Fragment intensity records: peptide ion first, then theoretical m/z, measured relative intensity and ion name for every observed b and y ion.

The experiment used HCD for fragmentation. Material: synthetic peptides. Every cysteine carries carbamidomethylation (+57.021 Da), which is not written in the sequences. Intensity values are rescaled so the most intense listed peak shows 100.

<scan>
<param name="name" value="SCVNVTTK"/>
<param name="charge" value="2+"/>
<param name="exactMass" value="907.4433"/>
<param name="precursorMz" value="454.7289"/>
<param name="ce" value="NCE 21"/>
<moz>661.388 248.070 562.320 411.213 349.208 347.138 448.277 248.160 147.113 461.181 560.250 821.419 762.345 331.198</moz>
<y>100 68 57 32 15 14 7 6 6 4 3 3 2 2</y>
<ion>"y6" "b2" "y5" "y7 2+" "y3" "b3" "y4" "y2" "y1" "b4" "b5" "y7" "b7" "y6 2+"</ion>
</scan>

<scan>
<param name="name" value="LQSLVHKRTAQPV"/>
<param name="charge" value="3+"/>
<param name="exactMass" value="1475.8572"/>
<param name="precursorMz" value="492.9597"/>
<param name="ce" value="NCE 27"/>
<moz>618.365 631.870 215.139 682.394 242.150 468.772 574.849 518.307 329.182 442.266 671.383 567.841 799.478 936.537 400.243 680.396 678.393 541.334 343.198 118.086 339.700 1035.606</moz>
<y>100 54 52 29 24 4 4 3 3 2 2 2 2 1 1 1 1 1 1 1 1 1</y>
<ion>"y11 2+" "b11 2+" "y2" "y12 2+" "b2" "y8 2+" "y10 2+" "y9 2+" "b3" "b4" "y6" "b10 2+" "y7" "y8" "y7 2+" "b12 2+" "b6" "b5" "y3" "y1" "b6 2+" "y9"</ion>
</scan>

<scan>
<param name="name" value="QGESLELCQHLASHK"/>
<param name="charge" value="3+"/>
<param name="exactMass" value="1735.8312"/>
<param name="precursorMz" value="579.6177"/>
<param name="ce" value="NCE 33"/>
<moz>547.282 611.803 147.113 692.384 668.346 490.740 711.862 442.241 555.325 980.473 820.442 371.204 284.172 1093.557 795.870 186.087 315.130 776.383 346.696 648.306 402.162</moz>
<y>100 97 85 63 58 49 48 47 45 39 38 34 31 27 20 19 16 14 13 12 8</y>
<ion>"y9 2+" "y10 2+" "y1" "y6" "y11 2+" "y8 2+" "y12 2+" "y4" "y5" "y8" "y7" "y3" "y2" "y9" "b14 2+" "b2" "b3" "y13 2+" "y6 2+" "b11 2+" "b4"</ion>
</scan>

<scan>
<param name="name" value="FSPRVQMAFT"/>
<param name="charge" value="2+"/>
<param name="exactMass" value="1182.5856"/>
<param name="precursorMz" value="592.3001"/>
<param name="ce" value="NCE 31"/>
<moz>917.466 267.134 949.492 846.429 715.389 235.108 1036.524 120.066 1064.535 358.198 459.237 423.718 518.766 532.771 475.250 488.262</moz>
<y>100 48 28 24 18 14 12 11 11 8 8 7 5 2 2 2</y>
<ion>"b8" "y2" "y8" "b7" "b6" "b2" "y9" "y1" "b9" "b6 2+" "b8 2+" "b7 2+" "y9 2+" "b9 2+" "y8 2+" "b4"</ion>
</scan>

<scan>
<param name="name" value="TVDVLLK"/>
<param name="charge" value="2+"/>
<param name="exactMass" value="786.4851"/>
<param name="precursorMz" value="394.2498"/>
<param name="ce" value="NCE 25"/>
<moz>587.376 201.123 686.445 260.197 472.349 373.281 147.113 316.150 343.726 415.219 528.303</moz>
<y>100 19 14 11 7 7 5 3 2 1 1</y>
<ion>"y5" "b2" "y6" "y2" "y4" "y3" "y1" "b3" "y6 2+" "b4" "b5"</ion>
</scan>

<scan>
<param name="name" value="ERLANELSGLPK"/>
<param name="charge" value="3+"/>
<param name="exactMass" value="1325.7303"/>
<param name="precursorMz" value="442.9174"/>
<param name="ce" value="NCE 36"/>
<moz>244.166 713.358 501.303 584.315 147.113 470.272 286.151 414.271 614.387 399.235 357.250 357.182 826.442 251.155 292.661 743.430 857.473</moz>
<y>100 42 37 33 14 14 9 8 7 6 4 2 1 1 1 1 1</y>
<ion>"y2" "b6" "y5" "b5" "y1" "b4" "b2" "y4" "y6" "b3" "y3" "b6 2+" "b7" "y5 2+" "b5 2+" "y7" "y8"</ion>
</scan>

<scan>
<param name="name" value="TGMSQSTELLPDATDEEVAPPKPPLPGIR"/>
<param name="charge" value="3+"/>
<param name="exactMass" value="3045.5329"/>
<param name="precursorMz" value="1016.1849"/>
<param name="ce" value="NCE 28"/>
<moz>1000.028 1071.667 1056.570 749.467 1048.498 1271.674 536.337 1113.112 935.414 1228.158 822.330 505.208 377.149 893.989 442.277 290.117 1335.703 175.119 592.240 571.856 159.076</moz>
<y>100 41 29 25 14 13 12 12 11 9 8 7 7 6 6 5 5 5 4 3 3</y>
<ion>"y19 2+" "y10" "y20 2+" "y7" "b10" "y24 2+" "y10 2+" "y21 2+" "b9" "y23 2+" "b8" "b5" "b4" "y17 2+" "y4" "b3" "y25 2+" "y1" "b6" "y11 2+" "b2"</ion>
</scan>

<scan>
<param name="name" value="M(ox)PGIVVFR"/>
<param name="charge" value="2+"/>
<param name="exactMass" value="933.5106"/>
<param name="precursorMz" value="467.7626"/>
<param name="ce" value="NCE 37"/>
<moz>690.430 520.324 421.256 175.119 633.408 787.482 245.095 322.187 394.245 302.117 415.201</moz>
<y>100 92 61 60 52 51 30 18 11 8 3</y>
<ion>"y6" "y4" "y3" "y1" "y5" "y7" "b2" "y2" "y7 2+" "b3" "b4"</ion>
</scan>

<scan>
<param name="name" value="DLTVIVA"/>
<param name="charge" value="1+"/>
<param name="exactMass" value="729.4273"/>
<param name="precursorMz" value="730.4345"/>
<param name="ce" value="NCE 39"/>
<moz>330.166 429.234 229.118 542.318 189.123 302.207 641.387</moz>
<y>100 67 45 25 14 5 4</y>
<ion>"b3" "b4" "b2" "b5" "y2" "y3" "b6"</ion>
</scan>

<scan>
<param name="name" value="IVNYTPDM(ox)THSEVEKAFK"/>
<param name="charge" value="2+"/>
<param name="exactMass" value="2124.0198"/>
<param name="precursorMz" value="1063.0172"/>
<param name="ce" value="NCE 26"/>
<moz>1534.721 956.941 767.864 989.964 899.919 818.388 591.314 916.430 1635.768 327.203 1006.475</moz>
<y>100 74 51 40 38 34 29 28 26 23 20</y>
<ion>"y13" "y16 2+" "y13 2+" "b17 2+" "y15 2+" "y14 2+" "b5" "b16 2+" "y14" "b3" "y17 2+"</ion>
</scan>

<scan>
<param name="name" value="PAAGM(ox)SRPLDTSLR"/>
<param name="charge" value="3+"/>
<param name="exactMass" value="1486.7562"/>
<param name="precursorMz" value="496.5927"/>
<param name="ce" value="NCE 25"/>
<moz>660.340 695.859 169.097 624.822 476.283 240.134 175.119 506.748 596.311 522.793 344.166 801.446 657.330 375.235 600.788 297.156 557.271 401.227</moz>
<y>100 77 24 19 11 10 6 6 5 5 4 3 3 3 2 2 1 1</y>
<ion>"y12 2+" "y13 2+" "b2" "y11 2+" "y4" "b3" "y1" "b10 2+" "y10 2+" "y9 2+" "b7 2+" "y7" "b13 2+" "y3" "b12 2+" "b4" "b11 2+" "y7 2+"</ion>
</scan>